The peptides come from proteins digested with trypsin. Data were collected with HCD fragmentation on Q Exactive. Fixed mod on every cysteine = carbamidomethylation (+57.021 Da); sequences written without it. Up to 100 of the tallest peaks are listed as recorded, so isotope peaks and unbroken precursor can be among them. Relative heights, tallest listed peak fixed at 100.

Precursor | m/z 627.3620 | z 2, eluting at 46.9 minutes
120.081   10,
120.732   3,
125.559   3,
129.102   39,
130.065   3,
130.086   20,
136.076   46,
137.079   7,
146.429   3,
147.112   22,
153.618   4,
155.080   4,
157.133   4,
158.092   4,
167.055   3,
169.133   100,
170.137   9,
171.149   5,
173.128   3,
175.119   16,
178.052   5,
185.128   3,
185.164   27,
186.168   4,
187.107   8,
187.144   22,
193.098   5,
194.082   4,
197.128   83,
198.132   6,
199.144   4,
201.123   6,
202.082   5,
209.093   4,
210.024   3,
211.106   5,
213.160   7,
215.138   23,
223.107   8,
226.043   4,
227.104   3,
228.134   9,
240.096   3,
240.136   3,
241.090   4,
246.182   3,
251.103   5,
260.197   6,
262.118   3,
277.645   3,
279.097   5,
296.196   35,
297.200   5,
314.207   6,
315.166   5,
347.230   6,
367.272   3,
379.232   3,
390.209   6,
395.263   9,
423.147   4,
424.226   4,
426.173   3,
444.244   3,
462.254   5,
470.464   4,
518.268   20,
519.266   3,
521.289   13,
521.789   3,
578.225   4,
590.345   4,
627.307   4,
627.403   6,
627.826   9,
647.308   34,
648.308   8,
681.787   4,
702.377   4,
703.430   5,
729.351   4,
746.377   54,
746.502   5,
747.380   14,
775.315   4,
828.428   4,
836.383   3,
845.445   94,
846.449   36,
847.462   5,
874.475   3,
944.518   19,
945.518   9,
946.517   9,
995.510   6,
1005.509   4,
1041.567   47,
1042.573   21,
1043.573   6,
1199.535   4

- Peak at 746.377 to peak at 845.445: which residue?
  A residue mass of 99.068, that of valine (V), matches the observed gap of 99.068.

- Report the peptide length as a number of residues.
  11 residues in total.

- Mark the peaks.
  845.445 = y(7); 746.377 = y(6); 1041.567 = y(9); 846.449 = y(7) iso1; 296.196 = int VPV; 647.308 = y(5); 185.164 = a(2); 1042.573 = y(9) iso1; 518.268 = y(4); 944.518 = y(8); 175.119 = y(1); 747.380 = y(6) iso1; 521.289 = y(9)(2+); 945.518 = y(8) iso1; 946.517 = y(8) iso2; 395.263 = int VPVV; 648.308 = y(5) iso1; 213.160 = b(2); 390.209 = y(3); 1043.573 = y(9) iso2; 297.200 = int VPV iso1; 729.351 = y(6)-NH3; 186.168 = a(2) iso1; 828.428 = y(7)-NH3; 158.092 = y(1)-NH3; 521.789 = y(9)(2+) iso1

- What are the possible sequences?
  LVPVVVEQTNR
Estimated confidence: 0.99

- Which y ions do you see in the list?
  y1, y3, y4, y5, y6, y7, y8 and y9.